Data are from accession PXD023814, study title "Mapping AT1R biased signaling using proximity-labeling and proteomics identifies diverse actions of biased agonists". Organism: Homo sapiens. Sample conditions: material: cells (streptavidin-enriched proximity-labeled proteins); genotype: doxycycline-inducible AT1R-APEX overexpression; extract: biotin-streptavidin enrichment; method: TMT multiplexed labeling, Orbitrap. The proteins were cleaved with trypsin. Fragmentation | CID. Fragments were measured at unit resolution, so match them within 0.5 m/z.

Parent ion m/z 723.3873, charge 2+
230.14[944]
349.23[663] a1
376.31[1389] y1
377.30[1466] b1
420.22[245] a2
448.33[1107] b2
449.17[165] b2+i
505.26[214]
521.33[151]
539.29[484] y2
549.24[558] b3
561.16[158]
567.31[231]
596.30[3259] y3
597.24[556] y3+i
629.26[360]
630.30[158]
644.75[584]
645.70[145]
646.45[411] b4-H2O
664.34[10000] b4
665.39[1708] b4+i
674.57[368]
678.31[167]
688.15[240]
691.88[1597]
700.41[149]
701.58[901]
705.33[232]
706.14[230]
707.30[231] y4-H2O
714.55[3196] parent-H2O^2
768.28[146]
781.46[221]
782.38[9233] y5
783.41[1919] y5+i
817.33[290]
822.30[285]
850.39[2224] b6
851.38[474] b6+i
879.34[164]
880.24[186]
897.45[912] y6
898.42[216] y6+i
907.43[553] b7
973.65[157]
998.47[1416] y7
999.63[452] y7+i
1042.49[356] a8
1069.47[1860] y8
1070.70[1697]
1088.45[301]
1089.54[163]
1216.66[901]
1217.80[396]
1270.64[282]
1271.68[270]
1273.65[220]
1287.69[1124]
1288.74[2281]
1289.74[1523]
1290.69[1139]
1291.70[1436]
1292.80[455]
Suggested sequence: [TMT6plex]-FATDGEGYK[TMT6plex] - confident, 99%
Chemical formula: C60[13C]8H102N12[15N]2O20
Mass error: -0.2 ppm
Explained intensity: 69%
From protein: Spectrin beta chain, non-erythrocytic 1 (SPTBN1, Q01082)
Protein positions: 594-602
Order taken from the database: G5-E6